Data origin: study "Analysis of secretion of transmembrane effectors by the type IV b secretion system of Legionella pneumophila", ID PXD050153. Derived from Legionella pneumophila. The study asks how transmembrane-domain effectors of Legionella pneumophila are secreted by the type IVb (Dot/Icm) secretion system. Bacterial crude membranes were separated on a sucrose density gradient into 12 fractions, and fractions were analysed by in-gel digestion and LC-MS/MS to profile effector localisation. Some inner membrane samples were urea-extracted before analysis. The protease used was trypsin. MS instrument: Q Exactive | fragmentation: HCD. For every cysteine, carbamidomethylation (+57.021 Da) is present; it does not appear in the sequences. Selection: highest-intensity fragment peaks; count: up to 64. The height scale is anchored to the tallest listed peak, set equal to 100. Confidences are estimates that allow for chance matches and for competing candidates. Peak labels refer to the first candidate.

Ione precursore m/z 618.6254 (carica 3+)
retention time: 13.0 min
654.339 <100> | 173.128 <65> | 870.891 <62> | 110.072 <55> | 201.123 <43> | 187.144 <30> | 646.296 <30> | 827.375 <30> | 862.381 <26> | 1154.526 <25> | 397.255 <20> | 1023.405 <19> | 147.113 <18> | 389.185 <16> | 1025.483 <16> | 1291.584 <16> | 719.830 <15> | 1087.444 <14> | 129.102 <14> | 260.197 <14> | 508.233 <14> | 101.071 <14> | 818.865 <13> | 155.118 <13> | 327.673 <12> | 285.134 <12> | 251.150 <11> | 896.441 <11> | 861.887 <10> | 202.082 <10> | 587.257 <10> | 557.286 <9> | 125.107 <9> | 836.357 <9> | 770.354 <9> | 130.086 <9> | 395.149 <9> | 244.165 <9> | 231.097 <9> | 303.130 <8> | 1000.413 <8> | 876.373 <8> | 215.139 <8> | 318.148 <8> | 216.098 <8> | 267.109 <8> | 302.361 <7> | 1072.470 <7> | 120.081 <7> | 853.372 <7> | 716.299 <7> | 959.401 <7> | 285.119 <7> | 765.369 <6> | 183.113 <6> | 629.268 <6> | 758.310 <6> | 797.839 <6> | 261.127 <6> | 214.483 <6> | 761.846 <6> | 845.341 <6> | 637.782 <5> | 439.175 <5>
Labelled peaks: 147.11 (y1 +K), 260.20 (y2 +L), 397.26 (y3 +H), 557.29 (y4 +C), 654.34 (y5 +P), 327.67 (y5++), 896.44 (y7 +NQ), 1025.48 (y8 +E), 1154.53 (y9 +E), 1291.58 (y10 +H), 646.30 (y10++), 719.83 (y11++ +F), 770.35 (y12++ +T), 827.38 (y13++ +N), 870.89 (y14++ +S), 201.12 (b2 +LS), 1072.47 (b9), 797.84 (b13++), 129.10 (y1-H2O), 130.09 (y1-NH3), 765.37 (y6-NH3), 637.78 (y10-NH3++), 761.85 (y12-NH3++), 818.87 (y13-NH3++), 861.89 (y14-H2O++), 862.38 (y14-NH3++), 183.11 (b2-H2O), 173.13 (a2), 202.08 (SN internal), 216.10 (NT internal), 251.15 (HL internal), 267.11 (HE internal), 285.12 (SNT-H2O internal), 285.13 (FH internal), 303.13 (SNT internal), 395.15 (PCH internal), 508.23 (PCHL internal), 101.07 (immonium Q), 110.07 (immonium H), 120.08 (immonium F)
Peptide: LSNTFHEENQPCHLK
Probability: 0.99
Not ruled out: nothing close
Elemental formula: C79H120N24O26S
Calculated mass: 1852.8526 Da
Intensity explained: 77%
Bond coverage: 14 of 14
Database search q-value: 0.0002
Observed mass: 1852.854 Da
Cleavage: one end was not made by the enzyme
Residues the ladder does not order: none